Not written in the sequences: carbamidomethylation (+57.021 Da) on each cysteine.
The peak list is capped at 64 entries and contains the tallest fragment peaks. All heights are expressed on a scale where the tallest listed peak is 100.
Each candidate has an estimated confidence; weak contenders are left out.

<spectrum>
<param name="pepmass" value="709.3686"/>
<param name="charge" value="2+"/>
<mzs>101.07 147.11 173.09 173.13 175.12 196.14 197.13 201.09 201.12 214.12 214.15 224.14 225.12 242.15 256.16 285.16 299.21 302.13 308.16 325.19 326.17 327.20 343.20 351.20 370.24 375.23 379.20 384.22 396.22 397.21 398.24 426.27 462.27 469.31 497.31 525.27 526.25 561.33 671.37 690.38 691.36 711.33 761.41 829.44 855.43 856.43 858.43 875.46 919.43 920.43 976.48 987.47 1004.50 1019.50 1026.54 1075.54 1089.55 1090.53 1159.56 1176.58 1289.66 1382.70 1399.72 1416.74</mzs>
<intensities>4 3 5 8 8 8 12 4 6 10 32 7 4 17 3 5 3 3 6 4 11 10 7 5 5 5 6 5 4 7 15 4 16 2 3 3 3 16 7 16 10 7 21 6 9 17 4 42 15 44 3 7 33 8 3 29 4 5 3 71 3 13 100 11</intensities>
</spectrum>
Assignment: QLTAENAEVSSLR (very strong, 99%)
Calculated mass: 1416.7209 Da
Error: +1.3 ppm
Intensity explained: 53%
Bonds covered: 11 of 12
Neutral mass: 1416.723 Da
Order not shown by the fragments: S11-L12
Marked peaks:
- 1176.58: y11
- 875.46: y8
- 1004.50: y9
- 214.15: a2
- 1075.54: y10
- 761.41: y7
- 242.15: b2
- 690.38: y6
- 561.33: y5
- 462.27: y4
- 326.17: b3-NH3
- 175.12: y1
- 173.13: int SL-CO
- 711.33: b7-NH3
- 397.21: b4-NH3
- 224.14: b2-H2O
- 343.20: b3
- 987.47: y9-NH3
- 201.12: int SL
- 173.09: int TA
- 375.23: y3
- 325.19: b3-H2O
- 858.43: y8-NH3
- 201.09: int AE
- 101.07: a1
- 396.22: b4-H2O
- 225.12: b2-NH3
- 526.25: b5-NH3
- 302.13: int TAE
- 525.27: b5-H2O
- 1159.56: y11-NH3
- 1289.66: y12

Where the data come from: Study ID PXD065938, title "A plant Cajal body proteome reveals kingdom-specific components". This sample is of Nicotiana benthamiana origin. Experimental condition: material: leaf nuclear fractions and isolated Cajal bodies; extract: fluorescence-activated sorted nuclei and particles, crosslink reversed; method: label-free, Orbitrap Exploris 480, top20 HCD; pooled peak list. Peptides were generated by digestion with trypsin. Multiply charged fragments may be listed at their singly charged m/z, since the data were charge-deconvoluted.